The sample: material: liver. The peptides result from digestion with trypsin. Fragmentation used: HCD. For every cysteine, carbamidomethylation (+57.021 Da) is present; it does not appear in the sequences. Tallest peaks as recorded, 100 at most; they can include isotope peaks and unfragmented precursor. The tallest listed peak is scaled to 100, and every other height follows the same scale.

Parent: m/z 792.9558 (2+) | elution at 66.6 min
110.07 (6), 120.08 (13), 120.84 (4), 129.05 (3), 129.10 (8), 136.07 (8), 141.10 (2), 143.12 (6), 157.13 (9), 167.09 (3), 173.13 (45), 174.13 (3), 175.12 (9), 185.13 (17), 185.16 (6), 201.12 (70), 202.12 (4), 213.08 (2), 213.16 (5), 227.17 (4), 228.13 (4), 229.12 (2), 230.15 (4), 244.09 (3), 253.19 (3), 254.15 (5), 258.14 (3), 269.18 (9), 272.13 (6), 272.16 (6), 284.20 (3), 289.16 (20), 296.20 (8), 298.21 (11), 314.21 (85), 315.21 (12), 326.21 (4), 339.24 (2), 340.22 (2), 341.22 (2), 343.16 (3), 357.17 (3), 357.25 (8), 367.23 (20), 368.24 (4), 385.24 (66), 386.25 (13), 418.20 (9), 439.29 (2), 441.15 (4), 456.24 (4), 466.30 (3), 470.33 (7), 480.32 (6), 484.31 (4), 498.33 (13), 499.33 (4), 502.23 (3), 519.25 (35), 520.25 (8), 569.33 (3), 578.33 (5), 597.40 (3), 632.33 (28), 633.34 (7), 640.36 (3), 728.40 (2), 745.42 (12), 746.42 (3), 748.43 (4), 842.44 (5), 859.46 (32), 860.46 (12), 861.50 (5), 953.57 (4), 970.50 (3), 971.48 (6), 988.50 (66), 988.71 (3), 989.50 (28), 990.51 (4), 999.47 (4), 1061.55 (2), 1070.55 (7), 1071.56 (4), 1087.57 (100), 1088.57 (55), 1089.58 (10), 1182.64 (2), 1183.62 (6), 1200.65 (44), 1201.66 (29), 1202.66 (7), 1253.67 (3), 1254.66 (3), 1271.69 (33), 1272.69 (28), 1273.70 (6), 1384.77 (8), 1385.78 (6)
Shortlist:
#1 SLLAIVENLLTENR [fairly high]
PTMs: none
Chemical formula: C69H121N19O23
Calculated mass: 1583.8883 Da
Matched intensity: 88%
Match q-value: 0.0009
Measured neutral mass: 1583.897 Da
Explained peaks: 157.13 [internal-LA-CO], 173.13 [a2], 174.13 [a2 M+1], 175.12 [y1], 185.13 [internal-LA], 185.16 [internal-IV-CO], 201.12 [b2], 202.12 [b2 M+1], 213.16 [internal-IV], 227.17 [internal-LL], 228.13 [internal-NL], 229.12 [internal-VE], 244.09 [internal-EN], 272.13 [y2-NH3], 284.20 [internal-AIV], 289.16 [y2], 296.20 [b3-H2O], 298.21 [internal-LLA], 314.21 [b3], 315.21 [b3 M+1], 341.22 [internal-NLL], 343.16 [internal-VEN], 357.17 [internal-ENL], 357.25 [a4], 367.23 [b4-H2O], 368.24 [b4-H2O M+1], 385.24 [b4], 386.25 [b4 M+1], 418.20 [y3], 456.24 [internal-IVEN], 470.33 [a5], 480.32 [b5-H2O], 498.33 [b5], 499.33 [b5 M+1], 502.23 [y4-NH3], 519.25 [y4], 520.25 [y4 M+1], 597.40 [b6], 632.33 [y5], 633.34 [y5 M+1], 728.40 [y6-NH3], 745.42 [y6], 746.42 [y6 M+1], 842.44 [y7-NH3], 859.46 [y7], 860.46 [y7 M+1], 953.57 [b9], 971.48 [y8-NH3], 988.50 [y8], 989.50 [y8 M+1], 990.51 [y8 M+2], 1070.55 [y9-NH3], 1087.57 [y9], 1088.57 [y9 M+1], 1089.58 [y9 M+2], 1182.64 [y10-H2O], 1183.62 [y10-NH3], 1200.65 [y10], 1201.66 [y10 M+1], 1202.66 [y10 M+2], 1253.67 [y11-H2O], 1254.66 [y11-NH3], 1271.69 [y11], 1272.69 [y11 M+1], 1273.70 [y11 M+2], 1384.77 [y12], 1385.78 [y12 M+1]